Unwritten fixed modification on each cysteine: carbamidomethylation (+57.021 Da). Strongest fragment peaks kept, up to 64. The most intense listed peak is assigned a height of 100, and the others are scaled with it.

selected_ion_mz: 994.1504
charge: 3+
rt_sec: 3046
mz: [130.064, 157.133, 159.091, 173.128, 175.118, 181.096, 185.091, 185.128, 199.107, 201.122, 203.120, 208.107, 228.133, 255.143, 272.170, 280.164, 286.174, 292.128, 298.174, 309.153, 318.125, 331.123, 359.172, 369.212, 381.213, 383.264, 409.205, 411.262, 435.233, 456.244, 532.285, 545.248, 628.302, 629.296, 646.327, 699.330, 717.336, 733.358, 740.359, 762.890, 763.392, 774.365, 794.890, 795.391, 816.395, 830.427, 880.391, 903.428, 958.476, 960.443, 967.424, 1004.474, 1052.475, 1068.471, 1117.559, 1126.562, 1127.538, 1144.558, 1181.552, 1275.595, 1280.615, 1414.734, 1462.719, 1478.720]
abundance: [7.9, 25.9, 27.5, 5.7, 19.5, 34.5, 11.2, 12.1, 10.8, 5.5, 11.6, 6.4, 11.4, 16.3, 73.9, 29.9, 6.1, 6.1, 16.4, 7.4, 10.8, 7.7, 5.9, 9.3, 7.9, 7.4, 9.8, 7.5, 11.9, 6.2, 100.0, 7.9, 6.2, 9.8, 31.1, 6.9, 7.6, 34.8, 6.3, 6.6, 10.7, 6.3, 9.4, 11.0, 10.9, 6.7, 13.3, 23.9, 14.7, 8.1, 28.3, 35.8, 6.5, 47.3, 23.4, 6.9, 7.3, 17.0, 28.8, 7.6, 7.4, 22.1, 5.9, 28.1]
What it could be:
* AITTSQDLQWMVQPTVITSM[Oxidation]SNPYPR	99%
Chemical formula: C130H206N34O42S2 | Theoretical neutral mass: 2979.4470 Da | Precursor mass error: -5.9 ppm | Explained intensity: 84% | Source protein: Fos-related antigen 2 (FOSL2, P15408) | Species: Homo sapiens | Neutral mass: 2979.429 Da | Residues whose order the peaks leave open: A1-I2, T4-D7, V12-Q13, P14-T15
Interpreted peaks: a2 (157.133); Imm-W (159.091); int. TV-CO (173.128); y1 (175.118); int. PT-H2O (181.096); b2 (185.128); int. PT (199.107); int. TV (201.122); int. VQ (228.133); y2-NH3 (255.143); y2 (272.170); int. PTV-H2O (280.164); b3 (286.174); int. PTV (298.174); int. WM (318.125); int. SQD (331.123); int. MVQ (359.172); b4-H2O (369.212); y3 (435.233); b5-H2O (456.244); y4 (532.285); int. QWMV (545.248); y5-NH3 (629.296); y5 (646.327); b7-H2O (699.330); b7 (717.336); y6 (733.358); y14-H2O 2+ (794.890); y14-H2O 2+ iso1 (795.391); y7-CH4SO (816.395); b8 (830.427); y7 (880.391); y8-CH4SO (903.428); b9 (958.476); y8 (967.424); y9-CH4SO (1004.474); y9 (1068.471); y10-CH4SO (1117.559); b10-NH3 (1127.538); b10 (1144.558); y10 (1181.552); b11 (1275.595); y11 (1280.615); y13 (1478.720)

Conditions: Organism(s): Homo sapiens. Fragmentation by HCD.